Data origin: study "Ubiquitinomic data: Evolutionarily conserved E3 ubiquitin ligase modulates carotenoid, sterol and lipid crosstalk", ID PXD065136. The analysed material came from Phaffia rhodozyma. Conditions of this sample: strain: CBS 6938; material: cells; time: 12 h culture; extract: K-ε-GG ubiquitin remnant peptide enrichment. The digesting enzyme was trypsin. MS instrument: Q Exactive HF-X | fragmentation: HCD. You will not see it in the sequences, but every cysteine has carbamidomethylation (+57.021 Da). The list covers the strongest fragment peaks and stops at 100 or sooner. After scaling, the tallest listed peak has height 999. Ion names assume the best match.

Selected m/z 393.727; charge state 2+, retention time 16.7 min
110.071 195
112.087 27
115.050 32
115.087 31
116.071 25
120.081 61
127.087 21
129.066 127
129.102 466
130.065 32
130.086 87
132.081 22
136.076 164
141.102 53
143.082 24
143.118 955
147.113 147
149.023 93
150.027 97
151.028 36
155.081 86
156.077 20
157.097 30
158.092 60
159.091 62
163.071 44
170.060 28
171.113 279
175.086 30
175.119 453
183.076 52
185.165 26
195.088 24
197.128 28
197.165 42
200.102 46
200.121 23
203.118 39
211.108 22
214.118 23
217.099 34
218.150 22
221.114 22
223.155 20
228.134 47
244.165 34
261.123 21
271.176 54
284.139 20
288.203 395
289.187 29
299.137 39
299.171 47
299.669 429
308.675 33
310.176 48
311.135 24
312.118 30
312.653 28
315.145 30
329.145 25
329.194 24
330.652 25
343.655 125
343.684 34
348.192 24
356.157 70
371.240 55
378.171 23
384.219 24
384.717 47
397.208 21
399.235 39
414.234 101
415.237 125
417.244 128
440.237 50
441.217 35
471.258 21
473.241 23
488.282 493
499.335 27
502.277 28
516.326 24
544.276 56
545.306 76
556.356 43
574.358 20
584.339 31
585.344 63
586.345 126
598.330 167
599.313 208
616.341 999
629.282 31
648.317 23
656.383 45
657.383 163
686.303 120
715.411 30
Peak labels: 175.119: y1 +R; 288.203: y2 +I; 417.244: y3 +E; 488.282: y4 +A; 616.341: y5 +Q; 308.675: y5^2; 715.411: y6 +V; 171.113: b2 +AV; 299.171: b3 +Q; 158.092: y1-NH3; 399.235: y3-H2O; 471.258: y4-NH3; 598.330: y5-H2O; 599.313: y5-NH3; 299.669: y5-H2O^2; 143.118: a2; 271.176: a3; 384.717: parent-H2O^2; 200.102: internal QA; 228.134: internal VQ; 311.135: internal QAE-H2O; 329.145: internal QAE; 112.087: R-NH3 immonium
Peptide matches:
1. AVQAEIR 99%
Mods: none
Chemical formula: C33H59N11O11
Share of listed intensity explained: 54%
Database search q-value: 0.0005
Source protein: pyridoxal 5'-phosphate synthase (glutamine hydrolyzing) (A0A0F7SIU1)
Location: 197-203
Species: Phaffia rhodozyma
Precursor neutral mass: 785.439 Da